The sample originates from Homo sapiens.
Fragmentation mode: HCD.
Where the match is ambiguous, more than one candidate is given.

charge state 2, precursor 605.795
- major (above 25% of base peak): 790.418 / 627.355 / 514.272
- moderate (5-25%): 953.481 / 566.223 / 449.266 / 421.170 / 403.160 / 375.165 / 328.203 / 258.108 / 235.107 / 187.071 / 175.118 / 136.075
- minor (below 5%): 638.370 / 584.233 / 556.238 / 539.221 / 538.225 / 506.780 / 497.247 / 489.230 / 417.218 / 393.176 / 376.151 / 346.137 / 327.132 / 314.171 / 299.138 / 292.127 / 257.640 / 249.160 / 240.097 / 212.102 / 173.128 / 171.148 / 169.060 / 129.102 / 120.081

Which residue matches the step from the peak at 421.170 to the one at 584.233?
The peaks are 163.063 apart, matching tyrosine (Y) with residue mass 163.063.

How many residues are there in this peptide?
Number of residues: 11.

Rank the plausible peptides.
Q[Deamidated]GAYYIPGQGR (confidence 99%)

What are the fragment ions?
{"136.08": "Imm-Y", "169.06": "b2-H2O", "175.12": "y1", "187.07": "b2", "235.11": "int AY", "240.10": "b3-H2O", "257.64": "y5^2", "258.11": "b3", "292.13": "int GAY", "299.14": "int YY-CO", "327.13": "int YY", "393.18": "a4", "403.16": "b4-H2O", "417.22": "y4", "421.17": "b4", "497.25": "y5-NH3", "514.27": "y5", "556.24": "a5", "566.22": "b5-H2O", "584.23": "b5", "627.36": "y6", "790.42": "y7", "953.48": "y8"}